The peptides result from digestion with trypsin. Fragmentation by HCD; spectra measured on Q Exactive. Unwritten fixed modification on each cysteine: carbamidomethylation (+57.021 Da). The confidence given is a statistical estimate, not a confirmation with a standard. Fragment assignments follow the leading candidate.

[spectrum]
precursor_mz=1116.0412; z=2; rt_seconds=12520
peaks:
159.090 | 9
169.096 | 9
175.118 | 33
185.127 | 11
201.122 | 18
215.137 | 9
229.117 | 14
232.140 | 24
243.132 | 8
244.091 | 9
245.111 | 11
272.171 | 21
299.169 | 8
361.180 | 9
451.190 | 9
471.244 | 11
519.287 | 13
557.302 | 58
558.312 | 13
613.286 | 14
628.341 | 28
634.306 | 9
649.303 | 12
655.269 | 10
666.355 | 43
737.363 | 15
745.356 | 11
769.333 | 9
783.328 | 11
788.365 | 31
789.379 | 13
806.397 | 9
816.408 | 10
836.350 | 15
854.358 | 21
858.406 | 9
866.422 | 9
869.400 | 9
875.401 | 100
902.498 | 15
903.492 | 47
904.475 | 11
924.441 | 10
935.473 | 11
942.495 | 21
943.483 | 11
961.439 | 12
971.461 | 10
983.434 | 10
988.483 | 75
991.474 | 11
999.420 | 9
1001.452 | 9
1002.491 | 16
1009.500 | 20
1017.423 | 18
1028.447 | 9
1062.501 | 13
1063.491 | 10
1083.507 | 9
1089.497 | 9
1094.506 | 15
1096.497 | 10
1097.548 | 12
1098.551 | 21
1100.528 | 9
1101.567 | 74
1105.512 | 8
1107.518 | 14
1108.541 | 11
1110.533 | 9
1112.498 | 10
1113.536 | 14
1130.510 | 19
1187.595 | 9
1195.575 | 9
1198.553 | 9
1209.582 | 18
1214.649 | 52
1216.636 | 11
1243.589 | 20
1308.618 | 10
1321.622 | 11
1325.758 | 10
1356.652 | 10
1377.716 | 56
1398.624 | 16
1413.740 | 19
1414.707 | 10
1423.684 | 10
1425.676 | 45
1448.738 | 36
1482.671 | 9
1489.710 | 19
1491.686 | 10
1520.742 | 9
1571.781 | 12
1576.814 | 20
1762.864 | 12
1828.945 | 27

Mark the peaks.
169.096: internal-AP, 175.118: y1, 201.122: internal-LS, 229.117: internal-VE, 232.140: y2, 361.180: y3, 451.190: b4-H2O, 557.302: y5, 628.341: y6, 655.269: b6, 783.328: b7, 788.365: y7, 836.350: b8-H2O, 854.358: b8, 875.401: y8, 971.461: y9-NH3, 988.483: y9, 999.420: b9-H2O, 1017.423: b9, 1101.567: y10, 1107.518: precursor-NH3²⁺, 1112.498: b10-H2O, 1130.510: b10, 1214.649: y11, 1243.589: b11, 1377.716: y12, 1448.738: y13, 1576.814: y14, 1762.864: y16

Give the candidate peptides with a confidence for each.
FGYTGEQAYLLLSCAPVEGR
Certainty: almost certain

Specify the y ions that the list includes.
y1, y2, y3, y5, y6, y7, y8, y9, y10, y11, y12, y13, y14 and y16.

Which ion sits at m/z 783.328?
m/z 783.328, ion b7, the first 7 residues (FGYTGEQ), charge 1+.

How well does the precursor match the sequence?
With a calculated m/z of 1116.0437, the error comes to -2.2 ppm.

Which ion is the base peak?
At m/z 875.401: y8, corresponding to the last 8 residues (SCAPVEGR), charge 1+.